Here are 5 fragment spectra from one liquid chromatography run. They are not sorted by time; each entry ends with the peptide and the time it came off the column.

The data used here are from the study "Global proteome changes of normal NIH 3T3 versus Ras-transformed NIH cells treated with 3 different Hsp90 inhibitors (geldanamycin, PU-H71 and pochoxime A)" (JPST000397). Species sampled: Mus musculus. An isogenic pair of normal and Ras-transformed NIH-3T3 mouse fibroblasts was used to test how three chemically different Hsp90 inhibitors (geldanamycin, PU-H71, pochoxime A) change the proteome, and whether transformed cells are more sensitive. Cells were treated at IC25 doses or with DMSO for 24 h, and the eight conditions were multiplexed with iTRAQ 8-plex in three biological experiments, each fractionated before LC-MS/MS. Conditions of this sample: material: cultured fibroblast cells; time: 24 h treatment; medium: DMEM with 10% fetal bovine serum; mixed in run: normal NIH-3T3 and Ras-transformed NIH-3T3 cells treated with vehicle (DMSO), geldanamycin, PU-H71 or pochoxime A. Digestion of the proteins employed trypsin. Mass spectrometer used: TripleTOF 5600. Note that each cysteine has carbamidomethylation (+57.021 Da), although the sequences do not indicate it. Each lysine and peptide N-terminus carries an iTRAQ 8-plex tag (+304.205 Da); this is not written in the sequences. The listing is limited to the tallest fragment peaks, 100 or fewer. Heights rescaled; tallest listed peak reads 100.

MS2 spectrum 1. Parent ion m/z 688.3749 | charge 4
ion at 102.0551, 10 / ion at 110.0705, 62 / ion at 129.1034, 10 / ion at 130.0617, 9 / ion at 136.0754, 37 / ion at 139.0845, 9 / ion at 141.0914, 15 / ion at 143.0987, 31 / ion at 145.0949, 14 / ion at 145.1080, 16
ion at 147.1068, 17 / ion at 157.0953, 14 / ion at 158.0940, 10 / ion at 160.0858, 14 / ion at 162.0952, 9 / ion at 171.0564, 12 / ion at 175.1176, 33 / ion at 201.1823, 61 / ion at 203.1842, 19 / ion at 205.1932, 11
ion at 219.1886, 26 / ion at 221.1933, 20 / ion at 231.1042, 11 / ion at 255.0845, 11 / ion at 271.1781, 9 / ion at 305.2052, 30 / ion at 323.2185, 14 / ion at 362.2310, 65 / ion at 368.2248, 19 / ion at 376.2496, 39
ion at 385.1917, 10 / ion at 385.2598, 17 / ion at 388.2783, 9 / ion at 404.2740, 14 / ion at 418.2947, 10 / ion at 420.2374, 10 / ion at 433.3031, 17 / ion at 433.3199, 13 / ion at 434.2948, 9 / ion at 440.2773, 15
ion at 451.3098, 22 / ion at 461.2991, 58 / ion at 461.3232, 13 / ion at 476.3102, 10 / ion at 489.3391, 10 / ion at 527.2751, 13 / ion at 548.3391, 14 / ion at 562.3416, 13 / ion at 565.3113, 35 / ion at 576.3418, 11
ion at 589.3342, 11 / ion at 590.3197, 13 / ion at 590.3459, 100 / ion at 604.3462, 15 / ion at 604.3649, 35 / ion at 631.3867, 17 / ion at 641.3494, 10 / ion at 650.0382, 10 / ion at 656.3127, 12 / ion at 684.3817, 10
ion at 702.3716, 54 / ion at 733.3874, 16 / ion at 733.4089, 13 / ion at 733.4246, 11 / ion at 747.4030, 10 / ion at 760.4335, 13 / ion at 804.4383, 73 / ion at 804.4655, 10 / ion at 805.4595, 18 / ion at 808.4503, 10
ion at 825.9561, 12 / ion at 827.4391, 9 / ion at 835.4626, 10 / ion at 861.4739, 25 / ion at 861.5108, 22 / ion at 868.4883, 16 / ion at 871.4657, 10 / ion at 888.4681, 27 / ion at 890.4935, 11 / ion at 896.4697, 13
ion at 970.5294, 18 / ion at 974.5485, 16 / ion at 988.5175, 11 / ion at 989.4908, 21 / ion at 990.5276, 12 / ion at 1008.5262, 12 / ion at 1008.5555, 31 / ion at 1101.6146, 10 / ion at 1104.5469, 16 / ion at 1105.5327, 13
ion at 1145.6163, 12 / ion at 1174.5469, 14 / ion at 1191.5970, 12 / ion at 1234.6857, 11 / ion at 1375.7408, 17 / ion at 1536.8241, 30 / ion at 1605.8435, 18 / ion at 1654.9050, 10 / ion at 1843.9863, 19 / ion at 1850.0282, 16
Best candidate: GVEVDPSLIKDTWHQVYR
How sure: 99%
Fragment annotation: 175.12 [y(1)+], 565.31 [y(4)+], 702.37 [y(5)+], 989.49 [y(7)+], 1536.82 [y(9)+], 1850.03 [y(12)+], 1145.62 [y(16)++], 362.23 [b(1)+], 461.30 [b(2)+], 590.35 [b(3)+], 804.44 [b(5)+], 988.52 [b(7)+], 1101.61 [b(8)+], 158.09 [y(1)-NH3+], 970.53 [b(7)-H2O+], 433.30 [a(2)+], 562.34 [a(3)+], 835.46 [internal KDTW], 102.06 [imm E], 110.07 [imm H], 136.08 [imm Y]
Elution time: 41.6 minutes

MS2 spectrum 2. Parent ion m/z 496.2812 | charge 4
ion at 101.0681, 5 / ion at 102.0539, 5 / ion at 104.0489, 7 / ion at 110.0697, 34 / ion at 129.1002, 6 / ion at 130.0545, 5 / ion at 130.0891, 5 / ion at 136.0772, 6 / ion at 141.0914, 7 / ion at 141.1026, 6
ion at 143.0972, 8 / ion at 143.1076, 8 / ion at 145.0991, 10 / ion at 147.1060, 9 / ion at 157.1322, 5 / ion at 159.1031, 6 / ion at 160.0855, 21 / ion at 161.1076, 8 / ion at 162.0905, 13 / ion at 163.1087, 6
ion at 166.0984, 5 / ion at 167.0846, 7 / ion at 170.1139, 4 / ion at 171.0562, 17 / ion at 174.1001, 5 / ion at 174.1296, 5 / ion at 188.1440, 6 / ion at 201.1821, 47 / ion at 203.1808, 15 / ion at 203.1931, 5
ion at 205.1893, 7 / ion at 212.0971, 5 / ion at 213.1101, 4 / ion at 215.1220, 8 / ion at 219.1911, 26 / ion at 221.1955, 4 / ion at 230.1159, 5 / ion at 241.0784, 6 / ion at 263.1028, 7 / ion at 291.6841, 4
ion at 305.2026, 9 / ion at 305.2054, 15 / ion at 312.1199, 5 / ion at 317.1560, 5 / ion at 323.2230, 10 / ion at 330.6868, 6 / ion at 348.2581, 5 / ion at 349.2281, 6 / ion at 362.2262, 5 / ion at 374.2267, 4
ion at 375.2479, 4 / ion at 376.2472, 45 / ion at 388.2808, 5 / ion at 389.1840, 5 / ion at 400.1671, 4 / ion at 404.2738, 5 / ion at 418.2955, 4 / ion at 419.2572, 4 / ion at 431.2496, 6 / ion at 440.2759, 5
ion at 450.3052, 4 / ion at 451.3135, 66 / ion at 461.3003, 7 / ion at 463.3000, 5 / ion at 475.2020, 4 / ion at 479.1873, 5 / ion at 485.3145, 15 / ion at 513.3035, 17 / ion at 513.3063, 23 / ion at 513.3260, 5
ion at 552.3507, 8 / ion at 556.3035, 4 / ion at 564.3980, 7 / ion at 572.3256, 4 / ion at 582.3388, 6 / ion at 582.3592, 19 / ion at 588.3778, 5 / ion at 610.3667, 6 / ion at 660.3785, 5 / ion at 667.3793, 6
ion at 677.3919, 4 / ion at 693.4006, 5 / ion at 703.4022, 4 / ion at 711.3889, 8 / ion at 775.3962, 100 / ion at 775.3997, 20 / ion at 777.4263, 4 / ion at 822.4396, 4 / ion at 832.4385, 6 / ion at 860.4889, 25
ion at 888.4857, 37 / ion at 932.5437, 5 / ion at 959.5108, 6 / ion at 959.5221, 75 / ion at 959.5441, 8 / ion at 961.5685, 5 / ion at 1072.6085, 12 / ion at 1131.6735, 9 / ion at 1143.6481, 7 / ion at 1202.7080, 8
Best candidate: AHFDIALAQEMK
How sure: 99%
Fragment annotation: 451.31 [y(1)+], 582.36 [y(2)+], 291.68 [y(2)++], 711.39 [y(3)+], 376.25 [b(1)+], 513.31 [b(2)+], 660.38 [b(3)+], 330.69 [b(3)++], 775.40 [b(4)+], 888.49 [b(5)+], 959.52 [b(6)+], 1072.61 [b(7)+], 1143.65 [b(8)+], 572.33 [b(8)++], 693.40 [y(3)-H2O+], 822.44 [y(4)-NH3+], 348.26 [a(1)+], 485.31 [a(2)+], 860.49 [a(5)+], 102.05 [imm E], 110.07 [imm H]
Elution time: 34.4 minutes

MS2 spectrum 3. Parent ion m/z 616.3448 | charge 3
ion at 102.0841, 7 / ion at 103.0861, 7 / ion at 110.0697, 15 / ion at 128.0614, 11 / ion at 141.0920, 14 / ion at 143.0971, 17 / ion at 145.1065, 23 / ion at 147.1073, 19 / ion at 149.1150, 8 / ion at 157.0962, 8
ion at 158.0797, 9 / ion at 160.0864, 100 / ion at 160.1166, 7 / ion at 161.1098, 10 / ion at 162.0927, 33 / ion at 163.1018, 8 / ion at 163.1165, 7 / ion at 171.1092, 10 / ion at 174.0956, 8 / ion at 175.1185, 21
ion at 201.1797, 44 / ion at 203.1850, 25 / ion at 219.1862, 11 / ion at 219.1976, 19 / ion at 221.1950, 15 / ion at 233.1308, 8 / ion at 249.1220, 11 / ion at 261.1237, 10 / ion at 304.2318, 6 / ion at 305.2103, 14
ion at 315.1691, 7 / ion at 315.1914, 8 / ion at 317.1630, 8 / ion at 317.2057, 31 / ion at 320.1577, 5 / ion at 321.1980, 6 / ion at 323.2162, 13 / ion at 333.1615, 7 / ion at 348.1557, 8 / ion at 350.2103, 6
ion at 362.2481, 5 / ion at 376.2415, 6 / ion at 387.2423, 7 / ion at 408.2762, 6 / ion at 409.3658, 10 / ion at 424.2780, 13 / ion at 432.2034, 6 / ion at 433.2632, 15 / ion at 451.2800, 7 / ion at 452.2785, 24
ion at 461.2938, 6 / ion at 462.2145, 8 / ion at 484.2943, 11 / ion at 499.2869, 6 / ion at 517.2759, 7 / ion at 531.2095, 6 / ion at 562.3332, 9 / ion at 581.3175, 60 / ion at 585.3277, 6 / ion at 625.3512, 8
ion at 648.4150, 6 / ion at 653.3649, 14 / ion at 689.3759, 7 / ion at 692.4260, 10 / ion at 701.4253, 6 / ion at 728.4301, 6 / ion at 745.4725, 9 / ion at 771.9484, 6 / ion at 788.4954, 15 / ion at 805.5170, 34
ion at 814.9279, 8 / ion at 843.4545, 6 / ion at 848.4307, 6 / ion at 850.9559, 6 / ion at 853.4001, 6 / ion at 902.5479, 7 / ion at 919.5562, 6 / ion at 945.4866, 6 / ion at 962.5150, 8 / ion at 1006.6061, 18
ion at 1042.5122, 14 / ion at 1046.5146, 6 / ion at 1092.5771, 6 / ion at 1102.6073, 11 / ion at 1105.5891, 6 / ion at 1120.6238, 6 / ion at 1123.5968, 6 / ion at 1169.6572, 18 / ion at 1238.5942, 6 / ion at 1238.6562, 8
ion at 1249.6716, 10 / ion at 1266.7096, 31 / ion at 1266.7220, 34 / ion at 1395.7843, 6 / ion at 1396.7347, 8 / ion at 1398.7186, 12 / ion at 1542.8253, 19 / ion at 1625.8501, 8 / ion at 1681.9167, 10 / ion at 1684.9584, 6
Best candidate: FEPYSNPTKR
How sure: 99%
Fragment annotation: 175.12 [y(1)+], 805.52 [y(4)+], 919.56 [y(5)+], 1006.61 [y(6)+], 1169.66 [y(7)+], 585.33 [y(7)++], 1266.71 [y(8)+], 452.28 [b(1)+], 581.32 [b(2)+], 1042.51 [b(6)+], 788.50 [y(4)-NH3+], 902.55 [y(5)-NH3+], 451.28 [y(5)-H2O++], 1249.67 [y(8)-NH3+], 625.35 [y(8)-NH3++], 689.38 [y(9)-H2O++], 424.28 [a(1)+], 348.16 [internal PYS], 305.21 [cleaved tag]
Elution time: 21.1 minutes

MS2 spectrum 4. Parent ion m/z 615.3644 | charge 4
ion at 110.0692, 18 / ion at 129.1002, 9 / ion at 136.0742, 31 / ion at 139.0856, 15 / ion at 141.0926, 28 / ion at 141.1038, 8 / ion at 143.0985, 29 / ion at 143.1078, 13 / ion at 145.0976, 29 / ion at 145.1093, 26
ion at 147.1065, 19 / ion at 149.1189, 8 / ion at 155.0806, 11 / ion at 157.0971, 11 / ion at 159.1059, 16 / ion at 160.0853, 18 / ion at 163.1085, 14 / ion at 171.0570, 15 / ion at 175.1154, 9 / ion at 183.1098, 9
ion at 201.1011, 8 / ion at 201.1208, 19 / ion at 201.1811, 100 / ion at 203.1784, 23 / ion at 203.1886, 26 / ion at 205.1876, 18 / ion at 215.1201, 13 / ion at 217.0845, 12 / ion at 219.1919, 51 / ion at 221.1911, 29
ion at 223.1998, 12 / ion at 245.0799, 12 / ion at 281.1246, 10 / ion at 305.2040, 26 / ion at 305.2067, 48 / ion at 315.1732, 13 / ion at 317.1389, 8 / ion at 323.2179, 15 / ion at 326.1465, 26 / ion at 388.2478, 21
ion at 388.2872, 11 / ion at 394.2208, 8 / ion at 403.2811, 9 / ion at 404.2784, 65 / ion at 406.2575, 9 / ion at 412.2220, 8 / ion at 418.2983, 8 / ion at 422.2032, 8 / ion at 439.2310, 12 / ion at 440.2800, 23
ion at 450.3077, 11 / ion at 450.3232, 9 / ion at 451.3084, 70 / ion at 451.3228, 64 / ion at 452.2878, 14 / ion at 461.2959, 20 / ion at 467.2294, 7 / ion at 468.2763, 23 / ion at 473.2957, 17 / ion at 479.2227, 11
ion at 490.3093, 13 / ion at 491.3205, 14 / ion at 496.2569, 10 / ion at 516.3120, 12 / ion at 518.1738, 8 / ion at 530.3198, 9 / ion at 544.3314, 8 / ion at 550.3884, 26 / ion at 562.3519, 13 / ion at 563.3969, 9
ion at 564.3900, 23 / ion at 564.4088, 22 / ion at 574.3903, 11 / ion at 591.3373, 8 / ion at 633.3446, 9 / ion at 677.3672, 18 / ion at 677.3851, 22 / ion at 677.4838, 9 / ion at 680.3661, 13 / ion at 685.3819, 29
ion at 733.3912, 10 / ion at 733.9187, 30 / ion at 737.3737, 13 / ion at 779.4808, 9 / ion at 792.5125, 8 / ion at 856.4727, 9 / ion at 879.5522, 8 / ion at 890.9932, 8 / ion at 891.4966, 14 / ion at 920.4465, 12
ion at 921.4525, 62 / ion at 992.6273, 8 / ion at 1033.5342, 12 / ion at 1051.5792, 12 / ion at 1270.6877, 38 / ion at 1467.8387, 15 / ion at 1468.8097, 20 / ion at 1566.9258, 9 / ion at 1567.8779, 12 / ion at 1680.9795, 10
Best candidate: VSADEDLKLSDLLK
How sure: 99%
Fragment annotation: 451.32 [y(1)+], 564.41 [y(2)+], 677.48 [y(3)+], 792.51 [y(4)+], 879.55 [y(5)+], 440.28 [y(5)++], 992.63 [y(6)+], 404.28 [b(1)+], 491.32 [b(2)+], 562.35 [b(3)+], 677.39 [b(4)+], 921.45 [b(6)+], 733.92 [b(8)++], 891.50 [b(11)++], 388.25 [y(4)-NH3++], 473.30 [b(2)-H2O+], 544.33 [b(3)-H2O+]
Elution time: 39.5 minutes

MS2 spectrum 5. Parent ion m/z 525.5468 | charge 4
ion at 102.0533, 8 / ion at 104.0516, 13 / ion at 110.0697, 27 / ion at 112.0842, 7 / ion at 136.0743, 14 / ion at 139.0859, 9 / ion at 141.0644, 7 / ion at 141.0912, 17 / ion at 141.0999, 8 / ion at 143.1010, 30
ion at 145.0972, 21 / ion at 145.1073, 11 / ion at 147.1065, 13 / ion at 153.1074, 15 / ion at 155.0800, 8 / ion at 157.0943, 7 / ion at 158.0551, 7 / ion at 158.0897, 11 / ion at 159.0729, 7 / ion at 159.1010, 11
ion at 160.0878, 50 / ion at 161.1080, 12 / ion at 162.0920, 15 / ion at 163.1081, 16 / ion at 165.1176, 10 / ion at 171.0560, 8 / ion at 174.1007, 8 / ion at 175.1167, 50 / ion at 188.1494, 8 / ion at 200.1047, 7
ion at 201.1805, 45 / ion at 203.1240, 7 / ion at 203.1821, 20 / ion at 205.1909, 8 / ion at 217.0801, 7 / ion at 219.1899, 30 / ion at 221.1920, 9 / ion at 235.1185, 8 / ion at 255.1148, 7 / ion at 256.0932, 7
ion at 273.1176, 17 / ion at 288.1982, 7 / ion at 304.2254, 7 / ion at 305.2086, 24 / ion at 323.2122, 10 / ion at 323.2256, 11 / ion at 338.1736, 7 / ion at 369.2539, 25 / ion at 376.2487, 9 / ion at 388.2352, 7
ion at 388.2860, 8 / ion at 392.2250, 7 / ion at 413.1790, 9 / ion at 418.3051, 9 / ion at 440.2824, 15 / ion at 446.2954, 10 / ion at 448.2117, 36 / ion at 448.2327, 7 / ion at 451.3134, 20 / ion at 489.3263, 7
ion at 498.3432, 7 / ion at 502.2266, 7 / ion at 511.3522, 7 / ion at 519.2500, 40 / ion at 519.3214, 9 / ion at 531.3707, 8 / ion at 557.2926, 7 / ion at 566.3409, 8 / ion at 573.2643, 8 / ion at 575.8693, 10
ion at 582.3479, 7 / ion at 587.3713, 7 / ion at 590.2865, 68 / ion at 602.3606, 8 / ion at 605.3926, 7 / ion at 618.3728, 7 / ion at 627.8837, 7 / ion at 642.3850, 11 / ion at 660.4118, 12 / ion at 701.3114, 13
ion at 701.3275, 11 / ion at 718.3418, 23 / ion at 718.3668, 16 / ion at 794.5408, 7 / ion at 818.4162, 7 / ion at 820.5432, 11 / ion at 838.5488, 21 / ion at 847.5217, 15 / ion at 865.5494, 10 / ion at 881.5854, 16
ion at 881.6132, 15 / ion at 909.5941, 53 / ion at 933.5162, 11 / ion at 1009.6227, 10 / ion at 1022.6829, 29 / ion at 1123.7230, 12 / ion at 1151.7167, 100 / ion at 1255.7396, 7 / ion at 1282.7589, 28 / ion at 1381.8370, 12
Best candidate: KTALEMVQAAGTDR
How sure: 99%
Fragment annotation: 175.12 [y(1)+], 448.21 [y(4)+], 519.25 [y(5)+], 590.29 [y(6)+], 718.34 [y(7)+], 369.25 [b(1)++], 838.55 [b(2)+], 909.59 [b(3)+], 1022.68 [b(4)+], 1151.72 [b(5)+], 1282.76 [b(6)+], 1381.84 [b(7)+], 158.09 [y(1)-NH3+], 273.12 [y(2)-NH3+], 502.23 [y(5)-NH3+], 573.26 [y(6)-NH3+], 701.33 [y(7)-NH3+], 820.54 [b(2)-H2O+], 446.30 [b(3)-H2O++], 881.59 [a(3)+], 1123.72 [a(5)+], 102.05 [imm E], 104.05 [imm M], 305.21 [cleaved tag]
Elution time: 32.3 minutes